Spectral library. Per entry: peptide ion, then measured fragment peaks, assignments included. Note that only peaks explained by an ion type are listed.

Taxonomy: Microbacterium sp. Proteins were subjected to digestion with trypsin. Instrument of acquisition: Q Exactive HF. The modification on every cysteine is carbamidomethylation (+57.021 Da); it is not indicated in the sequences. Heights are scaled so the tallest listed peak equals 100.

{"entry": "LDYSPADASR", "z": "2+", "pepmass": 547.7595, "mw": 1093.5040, "mz": [86.10,136.08,175.12,201.12,223.11,229.12,251.10,308.66,333.19,448.21,519.25,599.27,616.30,703.34,866.40,981.42], "I": [51,95,10,29,13,36,16,10,21,5,13,4,100,47,43,18], "assignment": ["imm(L/I)","imm(Y)","y1","a2","internal YS-CO","b2","internal YS","y6 2+","y3","y4","y5","y6-NH3","y6","y7","y8","y9"]}
Est. probability: 0.99